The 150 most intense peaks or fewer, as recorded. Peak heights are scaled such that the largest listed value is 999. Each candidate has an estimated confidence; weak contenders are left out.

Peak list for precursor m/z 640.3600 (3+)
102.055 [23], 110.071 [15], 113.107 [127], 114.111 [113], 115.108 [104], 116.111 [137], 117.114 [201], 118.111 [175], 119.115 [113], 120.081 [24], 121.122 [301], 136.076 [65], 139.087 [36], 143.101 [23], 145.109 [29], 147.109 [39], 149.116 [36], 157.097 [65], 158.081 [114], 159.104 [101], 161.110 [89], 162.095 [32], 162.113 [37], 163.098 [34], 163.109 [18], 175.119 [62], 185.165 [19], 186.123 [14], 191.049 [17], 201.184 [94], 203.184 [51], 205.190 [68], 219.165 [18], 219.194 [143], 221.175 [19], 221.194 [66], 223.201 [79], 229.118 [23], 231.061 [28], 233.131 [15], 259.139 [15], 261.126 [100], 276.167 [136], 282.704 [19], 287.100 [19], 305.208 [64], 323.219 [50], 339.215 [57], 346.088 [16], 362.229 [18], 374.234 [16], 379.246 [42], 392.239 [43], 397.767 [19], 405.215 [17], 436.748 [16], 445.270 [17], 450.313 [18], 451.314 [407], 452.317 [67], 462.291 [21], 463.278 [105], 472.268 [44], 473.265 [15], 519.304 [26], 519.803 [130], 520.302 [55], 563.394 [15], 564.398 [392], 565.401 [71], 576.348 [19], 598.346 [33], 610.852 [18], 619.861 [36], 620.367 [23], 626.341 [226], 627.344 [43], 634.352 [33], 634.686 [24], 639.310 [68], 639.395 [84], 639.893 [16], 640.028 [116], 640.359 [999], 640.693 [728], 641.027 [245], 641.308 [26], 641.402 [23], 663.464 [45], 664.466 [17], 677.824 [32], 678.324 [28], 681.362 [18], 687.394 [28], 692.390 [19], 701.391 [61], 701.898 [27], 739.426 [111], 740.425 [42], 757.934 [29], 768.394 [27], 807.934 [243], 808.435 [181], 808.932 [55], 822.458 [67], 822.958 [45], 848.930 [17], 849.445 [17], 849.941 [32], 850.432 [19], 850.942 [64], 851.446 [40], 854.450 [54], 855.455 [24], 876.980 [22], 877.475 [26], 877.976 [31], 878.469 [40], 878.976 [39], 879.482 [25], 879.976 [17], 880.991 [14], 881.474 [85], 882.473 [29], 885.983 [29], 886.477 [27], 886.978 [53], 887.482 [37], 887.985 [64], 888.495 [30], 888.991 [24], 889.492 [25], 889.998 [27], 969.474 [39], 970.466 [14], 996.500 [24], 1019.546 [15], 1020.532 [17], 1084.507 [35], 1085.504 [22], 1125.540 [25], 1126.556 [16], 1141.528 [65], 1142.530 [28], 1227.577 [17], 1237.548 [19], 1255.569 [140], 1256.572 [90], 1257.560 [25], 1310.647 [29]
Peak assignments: 175.119 [y1 +R]; 276.167 [y2 +T]; 405.215 [y3 +E]; 681.362 [y5 +YI]; 768.394 [y6 +S]; 881.474 [y7 +L]; 996.500 [y8 +D]; 1125.540 [y9 +E]; 362.229 [b1 +(+304.21)-G]; 397.767 [b2^2 +K(+304.21)]; 462.291 [b3^2 +E]; 519.803 [b4^2 +D]; 576.348 [b5^2 +L]; 619.861 [b6^2 +S]; 701.391 [b7^2 +Y]; 757.934 [b8^2 +I]; 822.458 [b9^2 +E]; 259.139 [y2-17]; 610.852 [b6-18^2]; 692.390 [b7-18^2]; 634.352 [precursor-18^3]; 640.359 [precursor^3]; 102.055 [imm. E]; 136.076 [imm. Y]; 113.107 [tag reporter]; 114.111 [tag reporter]; 115.108 [tag reporter]; 116.111 [tag reporter]; 117.114 [tag reporter]; 118.111 [tag reporter]; 119.115 [tag reporter]; 121.122 [tag reporter]; 520.302 [b4^2 iso1]; 620.367 [b6^2 iso1]; 634.686 [precursor-18^3 iso1]; 640.693 [precursor^3 iso1]; 641.027 [precursor^3 iso2]; 701.898 [b7^2 iso1]; 822.958 [b9^2 iso1]; 882.473 [y7 iso1]
Shortlist:
#1 (+304.21)-GK(+304.21)EDLSYIETR, confident, 99%
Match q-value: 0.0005 | Protein: Transmembrane protein (PTTT1_LOCUS52544, A0A8J9TZI9) | Observed mass: 1918.058 Da | Stretches of unproven order: none

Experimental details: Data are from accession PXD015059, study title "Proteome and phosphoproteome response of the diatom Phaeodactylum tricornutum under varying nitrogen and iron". In terms of species, the sample is from Phaeodactylum tricornutum. The sample: material: cells. Proteolysis: trypsin. Instrument of acquisition: LTQ Orbitrap Velos.